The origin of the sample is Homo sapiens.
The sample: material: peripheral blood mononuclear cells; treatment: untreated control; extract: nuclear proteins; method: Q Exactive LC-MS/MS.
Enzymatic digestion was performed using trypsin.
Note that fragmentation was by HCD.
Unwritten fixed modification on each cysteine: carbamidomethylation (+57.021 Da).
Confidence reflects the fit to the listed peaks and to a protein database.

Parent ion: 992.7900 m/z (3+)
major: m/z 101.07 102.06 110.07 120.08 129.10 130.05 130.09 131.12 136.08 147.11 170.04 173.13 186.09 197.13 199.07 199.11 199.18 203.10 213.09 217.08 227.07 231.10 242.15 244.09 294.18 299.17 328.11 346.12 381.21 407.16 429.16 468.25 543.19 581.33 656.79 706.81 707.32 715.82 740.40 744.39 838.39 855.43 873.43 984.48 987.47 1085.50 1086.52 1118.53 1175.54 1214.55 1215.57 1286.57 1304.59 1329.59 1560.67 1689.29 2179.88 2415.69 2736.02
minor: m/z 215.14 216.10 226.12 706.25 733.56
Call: LLDRNQDETEDTELQGMNEYLSSFK as its M+1 isotope
How sure: leaning, 65%
Other contenders: LLDRNQDETEDTELQ[Deamidated]GMNEYLSSFK, doubtful, 20%
Source protein: Chromodomain-helicase-DNA-binding protein 4 (CHD4, Q14839); Residues: 1257-1281; Protein's organism: Homo sapiens; Neutral mass: 2975.348 Da (M+1 peak)
Annotation, taking the likeliest candidate:
101.07,Q immonium
102.06,E immonium
120.08,F immonium
129.10,y1-H2O
130.09,y1-NH3
136.08,Y immonium
147.11,y1
186.09,int QG
199.07,int DT-H2O
199.18,a2
203.10,int ET-CO
213.09,int ET-H2O
216.10,int QD-CO
217.08,int DT
231.10,int ET
242.15,int LQ
244.09,int QD
294.18,y2
299.17,int LQG
328.11,int DET-H2O
346.12,int DET
381.21,y3
407.16,int NEY
468.25,y4
581.33,y5
656.79,b11-NH3++
706.81,b12-H2O++
707.32,b12-NH3++
715.82,b12++
740.40,b6
744.39,y6
838.39,b7-NH3
855.43,b7
873.43,y7
984.48,b8
987.47,y8
1118.53,y9
1175.54,y10
1214.55,b10
1286.57,y11-NH3
1329.59,b11